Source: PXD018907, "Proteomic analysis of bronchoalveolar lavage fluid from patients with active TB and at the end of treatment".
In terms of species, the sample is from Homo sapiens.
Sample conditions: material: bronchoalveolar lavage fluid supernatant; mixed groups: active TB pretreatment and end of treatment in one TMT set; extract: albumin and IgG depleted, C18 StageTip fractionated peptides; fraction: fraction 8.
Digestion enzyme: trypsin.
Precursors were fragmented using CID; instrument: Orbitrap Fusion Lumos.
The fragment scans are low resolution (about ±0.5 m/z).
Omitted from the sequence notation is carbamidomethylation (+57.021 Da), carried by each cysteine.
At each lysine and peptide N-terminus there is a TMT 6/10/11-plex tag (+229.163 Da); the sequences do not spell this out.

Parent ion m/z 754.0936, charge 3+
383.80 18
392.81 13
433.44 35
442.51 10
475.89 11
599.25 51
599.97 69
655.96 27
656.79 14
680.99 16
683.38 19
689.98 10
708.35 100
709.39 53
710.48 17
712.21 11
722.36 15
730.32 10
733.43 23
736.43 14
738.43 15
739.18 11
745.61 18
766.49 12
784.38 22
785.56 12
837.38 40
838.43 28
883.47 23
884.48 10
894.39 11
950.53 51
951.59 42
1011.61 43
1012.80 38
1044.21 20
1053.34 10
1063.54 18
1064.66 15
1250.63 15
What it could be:
* SLGPVTVQWLLEPHDAIR | 99%
Chemical formula: C101[13C]4H167N26[15N]O28
Calculated mass: 2259.2578 Da
Error: +0.5 ppm
Intensity explained: 56%
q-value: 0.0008
Protein: Mucin-4 (MUC4, Q99102)
Location: 4746-4763
Protein's organism: Homo sapiens
Measured neutral mass: 2259.259 Da
Order not fixed by the main ion series: S1-V5, P13-H14, D15-R18
Matched peaks: b6^2 (392.81), y8^2 (475.89), b9^2 (599.25), b10^2 (655.96), b5 (683.38), y6 (708.35), y6 13C (709.39), b6-H2O (766.49), b6 (784.38), b6 13C (785.56), y7 (837.38), y7 13C (838.43), b7 (883.47), b7 13C (884.48), b14^2 (894.39), y8 (950.53), b8 (1011.61), y9 (1063.54), y9 13C (1064.66)